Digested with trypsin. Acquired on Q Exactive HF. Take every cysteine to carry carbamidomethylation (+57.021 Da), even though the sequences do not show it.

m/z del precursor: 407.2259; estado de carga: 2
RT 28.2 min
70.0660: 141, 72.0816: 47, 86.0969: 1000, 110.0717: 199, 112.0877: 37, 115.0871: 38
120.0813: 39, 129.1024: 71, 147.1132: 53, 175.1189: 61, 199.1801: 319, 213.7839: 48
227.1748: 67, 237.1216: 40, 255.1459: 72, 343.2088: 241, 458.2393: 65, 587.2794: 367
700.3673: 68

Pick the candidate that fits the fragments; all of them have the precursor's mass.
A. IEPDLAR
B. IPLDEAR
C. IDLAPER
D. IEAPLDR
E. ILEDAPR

Answer E: ILEDAPR. Count of matched b and y ions: 2 for A, 2 for B, 2 for C, 2 for D and 6 for E.

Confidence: 99%
Assignments: 175.1189 (y1) | 343.2088 (y3) | 458.2393 (y4) | 587.2794 (y5) | 700.3673 (y6) | 227.1748 (b2) | 255.1459 (y2-NH3) | 199.1801 (a2) | 70.0660 (immonium P) | 86.0969 (immonium L/I) | 112.0877 (immonium R-NH3)